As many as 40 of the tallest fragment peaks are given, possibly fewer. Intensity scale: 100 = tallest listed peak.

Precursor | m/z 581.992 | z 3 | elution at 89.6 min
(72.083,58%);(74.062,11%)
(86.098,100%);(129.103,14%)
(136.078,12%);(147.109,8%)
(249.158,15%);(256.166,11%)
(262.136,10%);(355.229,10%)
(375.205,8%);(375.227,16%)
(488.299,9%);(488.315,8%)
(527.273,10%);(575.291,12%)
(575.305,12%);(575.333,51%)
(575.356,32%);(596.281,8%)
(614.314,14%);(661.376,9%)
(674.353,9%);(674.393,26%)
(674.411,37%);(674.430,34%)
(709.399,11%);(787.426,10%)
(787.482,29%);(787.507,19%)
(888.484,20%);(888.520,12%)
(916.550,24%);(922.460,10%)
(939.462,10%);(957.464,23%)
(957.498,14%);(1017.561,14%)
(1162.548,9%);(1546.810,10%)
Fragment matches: 147.11: y1 +K | 74.06: y1 2+ | 262.14: y2 +D | 375.23: y3 +L | 488.32: y4 +I | 575.33: y5 +S | 674.41: y6 +V | 787.48: y7 +L | 916.55: y8 +E | 1017.56: y9 +T | 256.17: b3 +VGV | 355.23: b4 +V | 527.27: b6 +DG | 614.31: b7 +S | 957.50: b10 +LTE | 596.28: b7-H2O | 709.40: b8-H2O | 939.46: b10-H2O | 129.10: a2 | 72.08: immonium V | 86.10: immonium L/I
Candidate peptides: {"VGVVDGSLTELVSILDK": "very high"}
PTMs: none; Calculated monoisotopic mass: 1742.9666 Da; Explained intensity: 62%; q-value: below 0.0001; Measured neutral mass: 1742.954 Da; Residues whose order the peaks leave open: V1-V3, D5-G6

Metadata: Cells removed by repeated centrifugation and 0.45 µm filtration; vesicles pelleted by ultracentrifugation. Pellets lysed by pressure in n-propanol/ammonium bicarbonate; pressure-cycling trypsin digestion; C18 nano-LC 180 min gradient, TripleTOF 5600 data-dependent MS/MS. Conditions of this sample: organism: Lactobacillus reuteri; strain: ATCC 23272; material: cell pellet; time: 60 h growth; medium: MRS broth, anaerobic. Protease used: trypsin. Run on TripleTOF 5600.